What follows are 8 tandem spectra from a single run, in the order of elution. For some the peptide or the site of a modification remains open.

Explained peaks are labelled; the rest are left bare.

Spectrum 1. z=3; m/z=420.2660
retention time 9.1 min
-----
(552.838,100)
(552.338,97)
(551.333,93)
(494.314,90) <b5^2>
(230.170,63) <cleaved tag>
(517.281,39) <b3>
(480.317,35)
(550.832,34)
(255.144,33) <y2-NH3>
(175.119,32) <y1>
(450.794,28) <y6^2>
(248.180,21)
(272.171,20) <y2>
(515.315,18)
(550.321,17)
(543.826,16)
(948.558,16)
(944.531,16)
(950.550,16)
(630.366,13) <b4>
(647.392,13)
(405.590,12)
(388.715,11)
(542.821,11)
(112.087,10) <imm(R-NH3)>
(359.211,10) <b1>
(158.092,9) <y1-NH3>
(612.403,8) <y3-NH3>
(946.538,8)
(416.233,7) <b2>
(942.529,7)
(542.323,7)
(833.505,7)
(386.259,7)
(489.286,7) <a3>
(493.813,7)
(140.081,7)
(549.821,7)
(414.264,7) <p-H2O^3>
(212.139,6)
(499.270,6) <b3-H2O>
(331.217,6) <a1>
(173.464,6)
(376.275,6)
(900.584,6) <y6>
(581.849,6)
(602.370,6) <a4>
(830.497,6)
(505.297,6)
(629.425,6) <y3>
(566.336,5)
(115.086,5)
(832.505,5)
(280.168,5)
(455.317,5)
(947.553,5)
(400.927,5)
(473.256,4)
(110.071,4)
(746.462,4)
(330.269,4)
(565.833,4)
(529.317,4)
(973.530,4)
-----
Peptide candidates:
#1 (+229.16)-EGTIK(+229.16)PR 99%
Error: -3.9 ppm
Precursor neutral mass: 1257.776 Da

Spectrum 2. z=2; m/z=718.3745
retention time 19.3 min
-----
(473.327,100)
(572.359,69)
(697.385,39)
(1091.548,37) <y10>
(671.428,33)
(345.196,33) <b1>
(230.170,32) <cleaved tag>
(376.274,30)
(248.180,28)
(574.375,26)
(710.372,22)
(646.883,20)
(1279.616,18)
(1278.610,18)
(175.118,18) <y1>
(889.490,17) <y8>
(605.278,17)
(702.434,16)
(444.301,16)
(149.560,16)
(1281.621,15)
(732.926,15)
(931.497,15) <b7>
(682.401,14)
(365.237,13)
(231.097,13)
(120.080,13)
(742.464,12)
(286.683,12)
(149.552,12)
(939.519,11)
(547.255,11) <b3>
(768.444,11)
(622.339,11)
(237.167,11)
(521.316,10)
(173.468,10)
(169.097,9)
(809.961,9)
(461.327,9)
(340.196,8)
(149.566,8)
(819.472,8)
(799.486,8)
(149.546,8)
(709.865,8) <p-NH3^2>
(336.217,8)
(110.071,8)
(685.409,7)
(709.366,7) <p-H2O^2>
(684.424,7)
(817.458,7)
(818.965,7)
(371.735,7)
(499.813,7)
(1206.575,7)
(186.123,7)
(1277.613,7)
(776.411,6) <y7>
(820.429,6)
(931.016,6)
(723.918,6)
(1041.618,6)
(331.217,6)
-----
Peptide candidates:
#1 (+229.16)-N(+0.98)SDLSLAVAC(+57.02)R 99%
Error: +0.3 ppm
Precursor neutral mass: 1434.734 Da

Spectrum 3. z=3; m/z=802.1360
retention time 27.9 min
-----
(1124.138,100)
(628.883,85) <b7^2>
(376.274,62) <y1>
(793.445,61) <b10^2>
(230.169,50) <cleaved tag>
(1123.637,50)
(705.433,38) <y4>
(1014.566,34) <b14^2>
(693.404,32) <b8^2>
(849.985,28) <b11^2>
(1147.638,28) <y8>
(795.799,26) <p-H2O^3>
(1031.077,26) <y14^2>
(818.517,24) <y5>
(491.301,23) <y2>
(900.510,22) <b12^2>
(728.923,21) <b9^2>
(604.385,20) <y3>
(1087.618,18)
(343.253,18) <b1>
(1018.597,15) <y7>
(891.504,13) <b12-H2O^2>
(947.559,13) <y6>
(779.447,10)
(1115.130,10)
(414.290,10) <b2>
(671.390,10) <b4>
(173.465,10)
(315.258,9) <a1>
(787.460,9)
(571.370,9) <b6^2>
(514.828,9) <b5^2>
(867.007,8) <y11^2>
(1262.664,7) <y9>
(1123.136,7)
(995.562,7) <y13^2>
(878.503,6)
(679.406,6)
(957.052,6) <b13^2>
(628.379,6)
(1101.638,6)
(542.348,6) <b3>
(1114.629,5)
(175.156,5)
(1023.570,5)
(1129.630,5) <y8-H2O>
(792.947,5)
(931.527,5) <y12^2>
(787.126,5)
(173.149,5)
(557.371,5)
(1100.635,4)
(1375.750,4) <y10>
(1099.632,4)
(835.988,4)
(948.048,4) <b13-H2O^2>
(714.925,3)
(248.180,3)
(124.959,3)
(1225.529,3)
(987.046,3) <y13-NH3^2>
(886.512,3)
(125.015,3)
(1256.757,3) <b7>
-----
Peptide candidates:
#1 (+229.16)-LAQEK(+229.16)LDEAELTLDK(+229.16) as its M+1 isotope 99%
Precursor neutral mass: 2403.386 Da (M+1 peak)

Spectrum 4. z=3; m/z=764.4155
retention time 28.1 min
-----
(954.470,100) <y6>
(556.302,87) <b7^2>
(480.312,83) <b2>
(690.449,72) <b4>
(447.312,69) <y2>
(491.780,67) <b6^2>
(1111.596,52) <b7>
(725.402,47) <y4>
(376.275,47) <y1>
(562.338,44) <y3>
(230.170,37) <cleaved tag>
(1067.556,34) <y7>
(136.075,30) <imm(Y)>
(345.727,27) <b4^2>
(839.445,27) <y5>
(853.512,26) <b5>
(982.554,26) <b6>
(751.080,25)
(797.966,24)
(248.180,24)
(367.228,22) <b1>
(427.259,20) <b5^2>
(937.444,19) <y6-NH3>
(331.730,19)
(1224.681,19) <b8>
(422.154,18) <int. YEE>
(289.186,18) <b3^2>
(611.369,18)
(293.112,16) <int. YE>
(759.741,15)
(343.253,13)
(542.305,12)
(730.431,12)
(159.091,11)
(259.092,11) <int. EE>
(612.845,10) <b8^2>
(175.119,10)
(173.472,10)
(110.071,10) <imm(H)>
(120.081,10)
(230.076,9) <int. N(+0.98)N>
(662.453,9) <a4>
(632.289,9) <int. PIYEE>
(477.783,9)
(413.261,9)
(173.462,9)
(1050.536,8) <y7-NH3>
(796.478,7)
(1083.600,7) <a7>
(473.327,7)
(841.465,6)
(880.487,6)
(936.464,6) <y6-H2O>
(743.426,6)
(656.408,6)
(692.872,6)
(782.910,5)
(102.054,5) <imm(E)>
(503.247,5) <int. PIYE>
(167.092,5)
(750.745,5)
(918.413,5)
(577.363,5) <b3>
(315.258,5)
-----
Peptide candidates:
#1 (+229.16)-HLPIYEELLN(+0.98)NYDAK(+229.16) 90%
#2 (+229.16)-HLPIYEELLNN(+0.98)YDAK(+229.16) 10%
The fragments leave the site open.
Error: -0.2 ppm
Precursor neutral mass: 2290.225 Da

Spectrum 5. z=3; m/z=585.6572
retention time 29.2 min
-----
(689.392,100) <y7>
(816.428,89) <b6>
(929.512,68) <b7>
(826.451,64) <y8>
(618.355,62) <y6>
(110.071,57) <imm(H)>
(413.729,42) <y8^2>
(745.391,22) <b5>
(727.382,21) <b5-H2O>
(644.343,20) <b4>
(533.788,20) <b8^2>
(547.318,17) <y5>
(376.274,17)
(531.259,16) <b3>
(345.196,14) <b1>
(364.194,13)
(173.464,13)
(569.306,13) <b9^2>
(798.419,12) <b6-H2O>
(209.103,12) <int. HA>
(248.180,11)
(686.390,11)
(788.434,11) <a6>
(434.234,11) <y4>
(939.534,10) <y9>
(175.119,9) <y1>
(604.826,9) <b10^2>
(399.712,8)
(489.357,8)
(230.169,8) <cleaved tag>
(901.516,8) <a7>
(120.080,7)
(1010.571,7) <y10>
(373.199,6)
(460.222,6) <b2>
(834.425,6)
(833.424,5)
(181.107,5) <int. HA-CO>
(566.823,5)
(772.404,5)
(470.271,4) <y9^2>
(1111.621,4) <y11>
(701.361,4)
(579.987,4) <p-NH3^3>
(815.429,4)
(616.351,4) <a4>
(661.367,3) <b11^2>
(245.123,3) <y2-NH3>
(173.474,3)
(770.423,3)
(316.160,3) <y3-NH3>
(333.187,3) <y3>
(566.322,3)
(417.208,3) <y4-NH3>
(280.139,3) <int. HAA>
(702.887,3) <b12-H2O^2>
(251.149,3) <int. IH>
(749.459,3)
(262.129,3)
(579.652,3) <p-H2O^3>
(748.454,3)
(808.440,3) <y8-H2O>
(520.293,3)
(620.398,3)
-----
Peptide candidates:
#1 (+229.16)-N(+0.98)DALTAIHAALTASR 99%
Error: -1.6 ppm
Precursor neutral mass: 1753.950 Da

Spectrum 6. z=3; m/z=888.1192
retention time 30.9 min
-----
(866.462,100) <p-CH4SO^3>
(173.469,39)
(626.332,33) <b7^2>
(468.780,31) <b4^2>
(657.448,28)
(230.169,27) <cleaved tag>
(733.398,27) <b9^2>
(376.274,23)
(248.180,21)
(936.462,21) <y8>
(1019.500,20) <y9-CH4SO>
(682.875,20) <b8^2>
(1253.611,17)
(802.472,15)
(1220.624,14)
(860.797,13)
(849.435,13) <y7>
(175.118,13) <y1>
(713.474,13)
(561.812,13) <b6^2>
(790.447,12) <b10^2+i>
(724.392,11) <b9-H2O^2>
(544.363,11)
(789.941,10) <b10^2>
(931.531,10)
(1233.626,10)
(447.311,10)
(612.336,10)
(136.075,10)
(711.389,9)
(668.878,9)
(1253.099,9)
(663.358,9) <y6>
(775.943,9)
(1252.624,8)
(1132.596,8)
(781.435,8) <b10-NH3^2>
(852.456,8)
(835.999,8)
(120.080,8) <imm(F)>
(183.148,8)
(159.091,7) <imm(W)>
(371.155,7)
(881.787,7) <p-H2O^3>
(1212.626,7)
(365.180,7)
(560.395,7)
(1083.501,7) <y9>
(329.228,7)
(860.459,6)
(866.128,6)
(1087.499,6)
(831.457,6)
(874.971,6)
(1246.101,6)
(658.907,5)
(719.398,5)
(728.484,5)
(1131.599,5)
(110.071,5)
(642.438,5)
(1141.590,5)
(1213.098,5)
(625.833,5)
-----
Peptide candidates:
#1 (+229.16)-SFK(+229.16)DGEEITLM(+15.99)SWGNAFVR as its M+1 isotope 90%
Precursor neutral mass: 2661.336 Da (M+1 peak)

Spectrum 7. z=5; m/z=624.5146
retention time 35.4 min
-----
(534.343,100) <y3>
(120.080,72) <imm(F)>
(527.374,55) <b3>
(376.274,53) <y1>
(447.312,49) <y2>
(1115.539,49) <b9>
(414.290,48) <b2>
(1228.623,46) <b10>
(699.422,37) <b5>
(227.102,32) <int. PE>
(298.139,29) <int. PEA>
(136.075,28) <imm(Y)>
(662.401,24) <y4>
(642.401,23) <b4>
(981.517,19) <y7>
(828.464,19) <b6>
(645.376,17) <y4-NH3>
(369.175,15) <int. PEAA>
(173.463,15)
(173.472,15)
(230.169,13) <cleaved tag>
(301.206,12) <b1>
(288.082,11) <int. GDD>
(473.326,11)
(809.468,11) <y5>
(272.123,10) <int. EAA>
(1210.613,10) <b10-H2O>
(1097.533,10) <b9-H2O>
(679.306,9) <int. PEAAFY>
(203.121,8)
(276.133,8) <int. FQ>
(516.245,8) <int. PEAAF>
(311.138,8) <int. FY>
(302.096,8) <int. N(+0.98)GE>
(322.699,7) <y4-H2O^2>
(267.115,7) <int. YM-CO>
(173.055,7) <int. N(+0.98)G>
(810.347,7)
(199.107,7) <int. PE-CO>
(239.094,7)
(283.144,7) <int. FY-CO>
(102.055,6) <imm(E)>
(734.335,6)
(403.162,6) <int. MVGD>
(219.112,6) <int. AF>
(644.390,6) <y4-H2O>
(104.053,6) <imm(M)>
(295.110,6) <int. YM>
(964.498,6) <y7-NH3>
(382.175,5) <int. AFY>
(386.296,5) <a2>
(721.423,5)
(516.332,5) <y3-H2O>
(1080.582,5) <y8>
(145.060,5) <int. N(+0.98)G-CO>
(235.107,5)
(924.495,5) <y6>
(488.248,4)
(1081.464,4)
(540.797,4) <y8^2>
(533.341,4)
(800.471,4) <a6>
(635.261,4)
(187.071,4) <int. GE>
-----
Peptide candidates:
#1 (+229.16)-AILN(+0.98)GEGDDLPEAAFYMVGDFQSAK(+229.16) as its M+1 isotope 90%
Precursor neutral mass: 3117.537 Da (M+1 peak)

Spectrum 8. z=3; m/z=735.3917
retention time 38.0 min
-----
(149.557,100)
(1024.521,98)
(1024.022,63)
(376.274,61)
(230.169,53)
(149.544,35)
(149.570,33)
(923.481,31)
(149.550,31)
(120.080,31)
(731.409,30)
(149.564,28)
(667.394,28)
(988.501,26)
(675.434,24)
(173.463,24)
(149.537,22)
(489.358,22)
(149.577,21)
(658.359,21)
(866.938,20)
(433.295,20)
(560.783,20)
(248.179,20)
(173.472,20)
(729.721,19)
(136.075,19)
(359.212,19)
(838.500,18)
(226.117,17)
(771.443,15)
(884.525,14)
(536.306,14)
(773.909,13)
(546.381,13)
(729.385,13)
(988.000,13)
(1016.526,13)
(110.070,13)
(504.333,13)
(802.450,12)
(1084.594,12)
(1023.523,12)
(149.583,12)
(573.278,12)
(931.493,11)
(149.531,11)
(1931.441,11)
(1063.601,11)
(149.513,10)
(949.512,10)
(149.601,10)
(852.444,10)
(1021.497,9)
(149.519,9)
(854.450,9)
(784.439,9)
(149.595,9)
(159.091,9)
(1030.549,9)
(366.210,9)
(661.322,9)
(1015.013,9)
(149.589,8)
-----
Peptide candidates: unknown
Precursor neutral mass: 2203.153 Da

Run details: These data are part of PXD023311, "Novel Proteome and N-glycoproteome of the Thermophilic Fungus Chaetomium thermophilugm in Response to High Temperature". Taxon: Thermochaetoides thermophila. The sample: strain: CGMCC 3.17990; material: mycelium; medium: CCM medium; time: 3 days growth; temperature: 30, 50 and 55 °C mixed in one TMT set; fraction: 12. Digestion enzyme: trypsin. Acquisition details: instrument Q Exactive Plus, fragmentation HCD.